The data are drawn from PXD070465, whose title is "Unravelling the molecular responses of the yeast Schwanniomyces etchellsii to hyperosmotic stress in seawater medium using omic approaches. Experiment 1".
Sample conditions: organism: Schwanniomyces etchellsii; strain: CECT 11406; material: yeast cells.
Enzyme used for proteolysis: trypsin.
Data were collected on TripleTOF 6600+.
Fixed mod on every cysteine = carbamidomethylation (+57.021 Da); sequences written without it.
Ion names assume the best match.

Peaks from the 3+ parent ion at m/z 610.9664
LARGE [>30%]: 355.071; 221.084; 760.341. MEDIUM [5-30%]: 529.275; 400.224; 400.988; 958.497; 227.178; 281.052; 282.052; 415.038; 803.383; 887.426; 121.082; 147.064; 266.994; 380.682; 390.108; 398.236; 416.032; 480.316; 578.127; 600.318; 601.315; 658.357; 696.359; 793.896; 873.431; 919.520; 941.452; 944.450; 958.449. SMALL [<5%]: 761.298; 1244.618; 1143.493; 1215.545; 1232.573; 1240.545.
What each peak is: 400.224 (y4), 529.275 (y5 +E), 600.318 (y6 +A), 760.341 (y7 +C), 873.431 (y8 +I), 944.450 (y9 +A), 227.178 (b2 +LL), 658.357 (b6), 887.426 (b8 +ND), 958.449 (b9 +A), 480.316 (b5-H2O), 941.452 (b9-NH3), 390.108 (internal CND)
Putative peptide: LLATVCNDAICAEGAPR
Certainty: 99%
Modifications: only the fixed ones; Molecular formula: C75H127N23O26S2; Share of listed intensity explained: 34%; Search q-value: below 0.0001; Neutral mass: 1829.877 Da